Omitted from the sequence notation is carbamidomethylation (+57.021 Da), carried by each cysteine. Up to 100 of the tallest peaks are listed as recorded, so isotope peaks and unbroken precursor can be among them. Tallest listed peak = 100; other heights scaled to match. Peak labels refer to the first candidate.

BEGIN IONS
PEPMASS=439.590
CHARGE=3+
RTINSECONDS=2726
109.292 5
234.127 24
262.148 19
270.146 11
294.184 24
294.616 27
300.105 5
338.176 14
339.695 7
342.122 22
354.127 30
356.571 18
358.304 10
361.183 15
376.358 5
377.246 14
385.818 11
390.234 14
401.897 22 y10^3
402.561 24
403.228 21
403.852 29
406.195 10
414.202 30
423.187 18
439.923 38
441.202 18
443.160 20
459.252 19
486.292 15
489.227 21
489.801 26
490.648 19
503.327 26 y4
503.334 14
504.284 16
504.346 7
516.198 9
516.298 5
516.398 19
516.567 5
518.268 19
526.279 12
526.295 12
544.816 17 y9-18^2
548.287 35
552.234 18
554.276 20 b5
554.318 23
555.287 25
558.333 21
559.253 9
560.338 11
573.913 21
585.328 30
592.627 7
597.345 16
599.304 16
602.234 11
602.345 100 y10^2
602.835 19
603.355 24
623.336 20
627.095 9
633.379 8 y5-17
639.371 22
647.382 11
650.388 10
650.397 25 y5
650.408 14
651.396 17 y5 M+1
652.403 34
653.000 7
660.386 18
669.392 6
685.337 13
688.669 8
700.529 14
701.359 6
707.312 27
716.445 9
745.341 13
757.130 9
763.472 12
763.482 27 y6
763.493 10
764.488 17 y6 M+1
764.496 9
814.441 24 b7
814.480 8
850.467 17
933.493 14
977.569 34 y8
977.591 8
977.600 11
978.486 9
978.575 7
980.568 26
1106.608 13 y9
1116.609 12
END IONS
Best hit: LPEDVLFLSRK [strong]
Formula: C61H101N15O17; Monoisotopic mass: 1315.7500 Da; Bond coverage: 6 of 10; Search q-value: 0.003; Protein: Small ribosomal subunit protein uS15 (rps15, A0ABY6HJY6); Protein positions: 84-94; Order taken from the database: D4-V5, L8-K11

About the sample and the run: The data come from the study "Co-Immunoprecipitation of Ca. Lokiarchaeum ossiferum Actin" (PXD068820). Sample from Candidatus Lokiarchaeum ossiferum. Sample conditions: material: formaldehyde-crosslinked cell lysate; treatment: anti-Lokiactin antibody pull-down; extract: immunoprecipitation, on-bead digest. Protein cleavage by trypsin. Instrument used: timsTOF HT.